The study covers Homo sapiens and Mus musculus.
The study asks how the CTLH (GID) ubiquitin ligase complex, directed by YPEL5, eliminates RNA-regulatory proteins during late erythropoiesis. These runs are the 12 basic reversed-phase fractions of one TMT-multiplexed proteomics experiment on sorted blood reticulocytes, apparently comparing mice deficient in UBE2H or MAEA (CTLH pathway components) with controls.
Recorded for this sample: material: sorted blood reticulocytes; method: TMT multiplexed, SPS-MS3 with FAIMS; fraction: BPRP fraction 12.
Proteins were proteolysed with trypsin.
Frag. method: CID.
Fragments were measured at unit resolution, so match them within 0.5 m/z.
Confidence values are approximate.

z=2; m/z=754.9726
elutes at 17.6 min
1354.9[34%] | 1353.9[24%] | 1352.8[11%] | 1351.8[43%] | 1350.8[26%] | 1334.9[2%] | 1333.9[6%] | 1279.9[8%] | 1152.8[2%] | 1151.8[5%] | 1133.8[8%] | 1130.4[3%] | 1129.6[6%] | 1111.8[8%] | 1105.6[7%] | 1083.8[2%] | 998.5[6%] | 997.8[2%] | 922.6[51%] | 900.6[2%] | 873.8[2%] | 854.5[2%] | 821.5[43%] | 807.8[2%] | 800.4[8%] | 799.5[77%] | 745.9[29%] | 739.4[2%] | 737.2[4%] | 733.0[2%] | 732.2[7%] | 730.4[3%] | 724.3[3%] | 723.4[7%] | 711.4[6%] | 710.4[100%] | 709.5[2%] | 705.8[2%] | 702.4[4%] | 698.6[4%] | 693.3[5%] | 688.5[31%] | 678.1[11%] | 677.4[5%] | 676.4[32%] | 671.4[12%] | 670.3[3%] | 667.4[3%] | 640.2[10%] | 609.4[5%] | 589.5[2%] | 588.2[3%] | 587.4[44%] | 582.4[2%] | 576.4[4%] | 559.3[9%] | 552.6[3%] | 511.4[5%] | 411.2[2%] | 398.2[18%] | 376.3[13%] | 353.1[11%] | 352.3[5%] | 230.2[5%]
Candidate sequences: none found
Precursor neutral mass: 1507.931 Da